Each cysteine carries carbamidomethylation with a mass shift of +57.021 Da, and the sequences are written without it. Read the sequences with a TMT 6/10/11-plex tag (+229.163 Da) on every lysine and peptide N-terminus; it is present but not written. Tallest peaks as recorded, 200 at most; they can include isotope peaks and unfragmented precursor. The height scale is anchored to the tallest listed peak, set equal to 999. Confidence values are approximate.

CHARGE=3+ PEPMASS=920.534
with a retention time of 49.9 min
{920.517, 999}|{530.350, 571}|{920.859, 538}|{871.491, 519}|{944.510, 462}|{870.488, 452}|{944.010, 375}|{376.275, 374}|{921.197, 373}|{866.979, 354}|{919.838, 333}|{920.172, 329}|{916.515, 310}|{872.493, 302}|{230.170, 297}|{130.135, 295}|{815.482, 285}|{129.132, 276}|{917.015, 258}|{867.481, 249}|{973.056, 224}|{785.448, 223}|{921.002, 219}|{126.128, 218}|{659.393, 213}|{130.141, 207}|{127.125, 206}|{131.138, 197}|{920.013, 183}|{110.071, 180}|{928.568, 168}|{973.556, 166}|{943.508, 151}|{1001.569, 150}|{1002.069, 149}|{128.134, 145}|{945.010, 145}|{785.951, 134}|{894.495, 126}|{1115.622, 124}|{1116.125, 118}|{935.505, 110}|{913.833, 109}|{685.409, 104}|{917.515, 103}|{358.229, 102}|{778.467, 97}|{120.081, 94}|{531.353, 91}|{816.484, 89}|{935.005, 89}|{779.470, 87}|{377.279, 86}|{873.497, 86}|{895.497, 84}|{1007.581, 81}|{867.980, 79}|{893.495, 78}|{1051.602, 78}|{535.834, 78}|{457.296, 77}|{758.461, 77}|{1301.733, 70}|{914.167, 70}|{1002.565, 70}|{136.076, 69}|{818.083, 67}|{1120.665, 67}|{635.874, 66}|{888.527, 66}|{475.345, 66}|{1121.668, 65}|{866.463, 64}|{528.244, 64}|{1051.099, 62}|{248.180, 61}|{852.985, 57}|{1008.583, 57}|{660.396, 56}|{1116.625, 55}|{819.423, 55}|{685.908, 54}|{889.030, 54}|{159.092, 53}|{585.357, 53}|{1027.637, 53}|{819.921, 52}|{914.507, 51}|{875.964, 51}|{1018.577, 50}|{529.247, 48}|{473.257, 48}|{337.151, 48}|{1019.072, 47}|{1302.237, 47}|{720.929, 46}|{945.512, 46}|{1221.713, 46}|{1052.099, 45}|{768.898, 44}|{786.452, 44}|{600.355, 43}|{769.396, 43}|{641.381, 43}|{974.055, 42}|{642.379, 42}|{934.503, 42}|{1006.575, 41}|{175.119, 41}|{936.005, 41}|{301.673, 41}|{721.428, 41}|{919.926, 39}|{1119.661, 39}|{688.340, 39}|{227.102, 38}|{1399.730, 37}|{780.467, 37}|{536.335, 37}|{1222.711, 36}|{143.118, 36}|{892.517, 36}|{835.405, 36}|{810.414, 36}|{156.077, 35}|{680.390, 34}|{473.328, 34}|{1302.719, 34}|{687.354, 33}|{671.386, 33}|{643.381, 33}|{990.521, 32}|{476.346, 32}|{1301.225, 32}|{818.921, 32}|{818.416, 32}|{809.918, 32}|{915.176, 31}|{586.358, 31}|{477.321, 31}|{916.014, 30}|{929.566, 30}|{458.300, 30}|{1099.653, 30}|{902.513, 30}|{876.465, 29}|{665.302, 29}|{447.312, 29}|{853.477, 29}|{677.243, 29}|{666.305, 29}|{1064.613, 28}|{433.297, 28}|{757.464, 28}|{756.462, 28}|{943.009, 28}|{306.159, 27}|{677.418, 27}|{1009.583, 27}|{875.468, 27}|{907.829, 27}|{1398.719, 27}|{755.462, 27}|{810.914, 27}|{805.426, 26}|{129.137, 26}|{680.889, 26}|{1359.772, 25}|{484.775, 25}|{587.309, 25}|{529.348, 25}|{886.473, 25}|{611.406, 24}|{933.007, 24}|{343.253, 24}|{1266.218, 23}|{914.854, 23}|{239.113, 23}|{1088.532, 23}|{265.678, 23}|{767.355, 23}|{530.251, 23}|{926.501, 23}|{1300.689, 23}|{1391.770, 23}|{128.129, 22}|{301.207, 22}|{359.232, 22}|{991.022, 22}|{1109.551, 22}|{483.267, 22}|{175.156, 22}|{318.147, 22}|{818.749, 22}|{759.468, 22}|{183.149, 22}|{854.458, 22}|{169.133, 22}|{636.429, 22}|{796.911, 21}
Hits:
  PLTGKDEAVAEYVLGVEPGK 0.99
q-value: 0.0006; Residues the ladder does not order: P1-D6
Annotated peaks: 376.275: y1, 433.297: y2, 530.350: y3, 265.678: y3^2, 659.393: y4, 758.461: y5, 815.482: y6, 928.568: y7, 1027.637: y8, 535.834: b6^2, 600.355: b7^2, 635.874: b8^2, 685.409: b9^2, 720.929: b10^2, 785.448: b11^2, 866.979: b12^2, 916.515: b13^2, 973.056: b14^2, 1001.569: b15^2, 1051.099: b16^2, 1115.622: b17^2, 641.381: y4-H2O, 1301.733: y10-H2O, 1302.719: y10-NH3, 914.854: parent-NH3^3, 227.102: internal EP, 136.076: immonium Y, 230.170: whole tag, 126.128: reporter, 127.125: reporter, 128.129: reporter, 128.134: reporter, 129.132: reporter, 129.137: reporter, 130.135: reporter, 130.141: reporter, 131.138: reporter, 377.279: y1 M+1, 531.353: y3 M+1, 536.335: b6^2 M+1, 660.396: y4 M+1, 685.908: b9^2 M+1, 721.428: b10^2 M+1, 759.468: y5 M+1, 785.951: b11^2 M+1, 786.452: b11^2 M+2, 816.484: y6 M+1, 867.481: b12^2 M+1, 867.980: b12^2 M+2, 917.015: b13^2 M+1, 917.515: b13^2 M+2, 929.566: y7 M+1, 973.556: b14^2 M+1, 974.055: b14^2 M+2, 1002.069: b15^2 M+1, 1002.565: b15^2 M+2, 1051.602: b16^2 M+1, 1052.099: b16^2 M+2, 1116.125: b17^2 M+1, 1116.625: b17^2 M+2

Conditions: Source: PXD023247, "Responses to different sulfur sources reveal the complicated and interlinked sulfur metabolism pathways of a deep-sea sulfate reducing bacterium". The material is from Oceanidesulfovibrio marinus. Experimental condition: run type: fraction series; strain: CS1; material: cells. The protein sample was treated with trypsin for digestion. Fragmentation: HCD; instrument: Q Exactive Plus.